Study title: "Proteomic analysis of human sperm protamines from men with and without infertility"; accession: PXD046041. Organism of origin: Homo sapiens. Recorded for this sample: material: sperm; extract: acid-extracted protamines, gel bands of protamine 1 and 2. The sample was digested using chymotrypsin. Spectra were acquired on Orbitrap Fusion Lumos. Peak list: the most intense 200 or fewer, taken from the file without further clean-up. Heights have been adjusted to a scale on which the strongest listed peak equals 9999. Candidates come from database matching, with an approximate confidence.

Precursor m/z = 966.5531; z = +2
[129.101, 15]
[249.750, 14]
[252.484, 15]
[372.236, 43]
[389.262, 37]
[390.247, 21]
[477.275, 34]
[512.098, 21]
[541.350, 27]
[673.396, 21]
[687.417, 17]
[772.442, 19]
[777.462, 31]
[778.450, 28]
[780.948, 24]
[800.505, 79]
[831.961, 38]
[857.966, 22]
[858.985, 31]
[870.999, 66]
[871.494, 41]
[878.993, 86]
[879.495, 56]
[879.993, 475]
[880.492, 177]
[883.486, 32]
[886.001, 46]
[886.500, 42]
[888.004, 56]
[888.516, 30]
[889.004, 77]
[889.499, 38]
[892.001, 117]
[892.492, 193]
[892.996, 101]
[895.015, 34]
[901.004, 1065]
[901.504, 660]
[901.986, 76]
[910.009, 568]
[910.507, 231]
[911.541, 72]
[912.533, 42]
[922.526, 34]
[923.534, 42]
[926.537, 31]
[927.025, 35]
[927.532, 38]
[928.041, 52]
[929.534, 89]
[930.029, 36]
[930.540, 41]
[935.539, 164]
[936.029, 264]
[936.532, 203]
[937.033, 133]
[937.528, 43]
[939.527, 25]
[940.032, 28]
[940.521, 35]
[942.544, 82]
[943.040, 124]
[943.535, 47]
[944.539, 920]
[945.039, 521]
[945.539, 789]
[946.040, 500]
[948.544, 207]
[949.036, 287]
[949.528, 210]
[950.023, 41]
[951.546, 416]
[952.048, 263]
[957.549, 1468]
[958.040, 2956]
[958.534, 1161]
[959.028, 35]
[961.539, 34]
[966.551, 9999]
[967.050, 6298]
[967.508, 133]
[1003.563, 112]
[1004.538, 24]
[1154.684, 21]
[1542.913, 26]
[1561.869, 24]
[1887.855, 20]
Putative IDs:
1. SKRSTISSREIQTAVRL [90%]
Modifications: none
Elemental formula: C80H146N28O27
Calculated monoisotopic mass: 1931.0912 Da
Precursor mass error: +0.2 ppm
Cleavages seen: 7 of 16
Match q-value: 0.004
From protein: Histone H2B type 1-A (H2BC1, Q96A08)
Location: 86-102
Protein's organism: Homo sapiens
Precursor neutral mass: 1931.092 Da
Peak labels: b3 at 372.24; y5-18 at 541.35; b6 at 673.40; y6 at 687.42; y14(2+) at 780.95; y7 at 800.51; y15(2+) at 858.99; b16-18(2+) at 892.00; b16-17(2+) at 892.49; b16-17(2+) 13C at 893.00; b16(2+) at 901.00; b16(2+) 13C at 901.50; y8-18 at 911.54; y8-17 at 912.53; y8 at 929.53; y8 13C at 930.54; p-18(2+) at 957.55; p-17(2+) at 958.04; p-17(2+) 13C at 958.53; p-17(2+) 13C2 at 959.03; p(2+) at 966.55; p(2+) 13C at 967.05; b9 at 1003.56; y10-18 at 1154.68